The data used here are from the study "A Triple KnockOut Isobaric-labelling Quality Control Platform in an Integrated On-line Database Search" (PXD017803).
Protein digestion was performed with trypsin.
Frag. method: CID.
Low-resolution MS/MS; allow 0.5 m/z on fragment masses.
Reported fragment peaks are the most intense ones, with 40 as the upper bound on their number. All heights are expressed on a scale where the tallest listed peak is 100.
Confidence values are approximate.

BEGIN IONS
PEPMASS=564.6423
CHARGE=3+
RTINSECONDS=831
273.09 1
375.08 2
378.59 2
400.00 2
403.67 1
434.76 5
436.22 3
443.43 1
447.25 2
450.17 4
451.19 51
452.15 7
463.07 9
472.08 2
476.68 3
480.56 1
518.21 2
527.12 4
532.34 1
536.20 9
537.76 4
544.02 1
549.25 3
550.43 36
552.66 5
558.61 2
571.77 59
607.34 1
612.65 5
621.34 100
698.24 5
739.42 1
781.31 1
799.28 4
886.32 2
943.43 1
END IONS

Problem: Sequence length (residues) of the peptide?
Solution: A total of 10 residues.

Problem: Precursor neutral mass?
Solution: Result 1690.905 Da; calc: (m/z − 1.00728) × 3.

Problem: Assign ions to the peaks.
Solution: 434.76 -> b5-H2O++, 436.22 -> b1+, 451.19 -> y1+, 452.15 -> y1+ isotope, 463.07 -> b6-H2O++, 527.12 -> b7-H2O++, 536.20 -> b7++, 549.25 -> b2-H2O+, 550.43 -> y2+, 558.61 -> precursor-H2O+++, 571.77 -> b8++, 621.34 -> y3+, 698.24 -> b3+, 799.28 -> b4+, 886.32 -> b5+

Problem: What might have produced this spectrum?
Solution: [iTRAQ8plex]-MMMTSGQAVK[iTRAQ8plex]
Estimated probability: 99%